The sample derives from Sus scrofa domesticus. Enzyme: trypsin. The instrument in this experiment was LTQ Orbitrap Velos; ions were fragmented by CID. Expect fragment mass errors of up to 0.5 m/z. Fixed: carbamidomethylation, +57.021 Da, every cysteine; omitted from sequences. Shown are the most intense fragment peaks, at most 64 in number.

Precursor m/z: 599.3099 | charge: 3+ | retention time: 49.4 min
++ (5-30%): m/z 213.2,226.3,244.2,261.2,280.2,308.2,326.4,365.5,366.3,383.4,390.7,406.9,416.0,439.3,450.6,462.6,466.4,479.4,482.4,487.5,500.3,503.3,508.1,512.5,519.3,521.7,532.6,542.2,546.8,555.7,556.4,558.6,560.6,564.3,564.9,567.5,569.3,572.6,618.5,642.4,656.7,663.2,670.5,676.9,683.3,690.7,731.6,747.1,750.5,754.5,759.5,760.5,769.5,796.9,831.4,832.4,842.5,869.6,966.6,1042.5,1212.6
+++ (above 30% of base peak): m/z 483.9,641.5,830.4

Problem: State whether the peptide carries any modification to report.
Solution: None to report.

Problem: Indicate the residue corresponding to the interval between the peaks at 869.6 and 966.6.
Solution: The residue matching the gap of 97.0 is proline (P), residue mass 97.1.

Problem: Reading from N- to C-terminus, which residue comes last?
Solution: That is lysine (K).

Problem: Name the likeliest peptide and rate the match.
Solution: CFTGHGVAPDIGPIINK (99%)

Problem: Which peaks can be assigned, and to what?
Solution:
244.2 y2-NH3+ or y4++
261.2 y2+
280.2 a2+
308.2 b2+
406.9 b8-H2O++
416.0 b8++
483.9 y9++
487.5 y4+
519.3 y10++
521.7 b10++
569.3 b11-H2O++ or y11++
641.5 y6+
642.4 y6+ iso1
754.5 y7+
759.5 b7+ or b15-H2O++
830.4 b8+
831.4 b8+ iso1
869.6 y8+
966.6 y9+
1042.5 b10+
1212.6 b12+

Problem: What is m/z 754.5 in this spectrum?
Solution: The ion observed at m/z 754.5 is y7+. It represents the last 7 residues (IGPIINK), charge 1+.

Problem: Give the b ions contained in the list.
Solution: b2, b8, b10 and b12.

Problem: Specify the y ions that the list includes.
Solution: y2, y4, y6, y7, y8, y9 and y10.